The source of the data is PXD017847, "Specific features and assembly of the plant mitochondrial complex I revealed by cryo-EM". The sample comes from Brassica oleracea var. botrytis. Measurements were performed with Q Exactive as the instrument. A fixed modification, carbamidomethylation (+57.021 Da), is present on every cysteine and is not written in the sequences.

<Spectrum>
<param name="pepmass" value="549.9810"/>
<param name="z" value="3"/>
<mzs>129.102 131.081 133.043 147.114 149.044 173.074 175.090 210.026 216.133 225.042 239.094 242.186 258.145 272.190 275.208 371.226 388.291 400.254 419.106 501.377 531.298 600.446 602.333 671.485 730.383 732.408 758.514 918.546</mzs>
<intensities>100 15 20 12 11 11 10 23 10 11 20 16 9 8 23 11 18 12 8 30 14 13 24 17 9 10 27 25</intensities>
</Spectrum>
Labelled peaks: 129.102 (y(1)-H2O), 131.081 (a(2)), 133.043 (Imm-C(cam)), 147.114 (y(1)), 216.133 (int SK), 242.186 (int KI), 258.145 (int SAV), 275.208 (y(2)), 371.226 (int SAVL), 388.291 (y(3)), 400.254 (b(4)), 501.377 (y(4)), 531.298 (b(5)), 600.446 (y(5)), 602.333 (b(6)), 671.485 (y(6)), 730.383 (b(7)), 758.514 (y(7)), 918.546 (y(8))
Candidate: ASKIMAQCSAVLLKK
Estimated probability: 0.99
Also possible: none
Formula: C71H130N20O20S2; Error: +0.0 ppm; Matched intensity: 78%; Bonds covered: 11 of 14; Neutral mass: 1646.921 Da; Order taken from the database: A1-I4